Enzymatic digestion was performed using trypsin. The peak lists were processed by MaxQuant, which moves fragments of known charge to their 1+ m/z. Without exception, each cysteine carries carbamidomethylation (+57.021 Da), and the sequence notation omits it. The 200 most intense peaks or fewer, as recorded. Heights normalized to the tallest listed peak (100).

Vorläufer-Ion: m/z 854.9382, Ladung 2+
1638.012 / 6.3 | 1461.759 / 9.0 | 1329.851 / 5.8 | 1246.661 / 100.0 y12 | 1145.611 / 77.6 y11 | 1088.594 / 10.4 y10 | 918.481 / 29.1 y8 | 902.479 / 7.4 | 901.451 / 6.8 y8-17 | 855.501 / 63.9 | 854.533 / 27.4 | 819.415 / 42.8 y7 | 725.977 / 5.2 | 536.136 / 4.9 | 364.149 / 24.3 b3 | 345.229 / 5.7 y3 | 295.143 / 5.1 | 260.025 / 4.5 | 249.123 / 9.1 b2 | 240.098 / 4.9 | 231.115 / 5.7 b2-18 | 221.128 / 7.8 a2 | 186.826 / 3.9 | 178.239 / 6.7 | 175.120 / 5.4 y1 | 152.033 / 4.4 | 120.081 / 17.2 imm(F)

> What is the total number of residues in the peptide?
Residue count: 16.

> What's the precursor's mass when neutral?
1707.862 Da, where the mass equals 2 times (m/z − 1.00728).

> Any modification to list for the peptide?
None.

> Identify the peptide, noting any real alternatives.
FTDVTGGLVSQQMLGR, near certain, 99%

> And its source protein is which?
NADH dehydrogenase [ubiquinone] iron-sulfur protein 5 (LOC113505559, A0A7E5WUC1, Trichoplusia ni), residues 11 to 26 (shared; other genes: 1).

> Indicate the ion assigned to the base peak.
At m/z 1246.661: y12, corresponding to the last 12 residues (TGGLVSQQMLGR), charge 1+.

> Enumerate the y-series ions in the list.
y1, y3, y7, y8, y10, y11 and y12.

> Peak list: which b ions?
b2 and b3.